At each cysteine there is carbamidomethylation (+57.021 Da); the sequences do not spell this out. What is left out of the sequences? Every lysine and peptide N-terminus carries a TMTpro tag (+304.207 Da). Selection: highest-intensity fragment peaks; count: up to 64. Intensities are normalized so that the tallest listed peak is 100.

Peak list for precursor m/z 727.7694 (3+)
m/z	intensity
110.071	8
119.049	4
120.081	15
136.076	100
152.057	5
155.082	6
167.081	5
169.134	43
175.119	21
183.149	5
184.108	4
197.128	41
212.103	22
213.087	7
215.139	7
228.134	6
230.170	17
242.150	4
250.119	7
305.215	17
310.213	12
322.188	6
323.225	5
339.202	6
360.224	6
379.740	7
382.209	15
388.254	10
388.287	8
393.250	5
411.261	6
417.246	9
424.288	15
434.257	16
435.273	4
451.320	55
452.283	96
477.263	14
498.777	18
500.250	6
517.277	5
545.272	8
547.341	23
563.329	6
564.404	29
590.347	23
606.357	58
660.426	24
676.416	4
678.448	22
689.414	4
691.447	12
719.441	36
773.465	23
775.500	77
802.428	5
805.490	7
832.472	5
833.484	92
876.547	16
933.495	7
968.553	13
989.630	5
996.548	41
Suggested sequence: FPGINYPVLTPNLK - 99%
Molecular formula: C92[13C]14H167N19[15N]4O25; Calculated mass: 2180.2855 Da; Precursor error: +0.4 ppm; Explained intensity: 74%; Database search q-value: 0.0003; Species: Homo sapiens
Annotation: 120.081 (imm F), 136.076 (imm Y), 155.082 (int. PG), 169.134 (int. PV-28), 184.108 (int. PN-28), 197.128 (int. PV), 212.103 (int. PN), 215.139 (int. LT), 228.134 (int. IN), 305.215 (whole tag), 310.213 (int. PVL), 379.740 (y4-17^2), 382.209 (int. PGIN), 388.254 (y4^2), 411.261 (int. PVLT), 424.288 (a1), 451.320 (y1), 452.283 (b1), 545.272 (int. PGINY), 564.404 (y2), 606.357 (b3), 678.448 (y3), 691.447 (a4), 719.441 (b4), 775.500 (y4), 805.490 (a5), 833.484 (b5), 876.547 (y5), 968.553 (a6), 989.630 (y6), 996.548 (b6)
Likely interfering peptide: EIILDDDECPLQIFR, charge 3, m/z 727.38; its peaks: 175.119 (y1), 322.188 (y2), 435.273 (y3), 547.341 (b2), 563.329 (y4), 660.426 (b3), 676.416 (y5), 773.465 (y6), 933.495 (y7)

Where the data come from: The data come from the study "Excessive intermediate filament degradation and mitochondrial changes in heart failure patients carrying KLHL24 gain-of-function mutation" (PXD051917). In terms of species, the sample is from Homo sapiens. Proteins were subjected to digestion with trypsin. Instrument used: Orbitrap Exploris 480. Fragmentation used: HCD.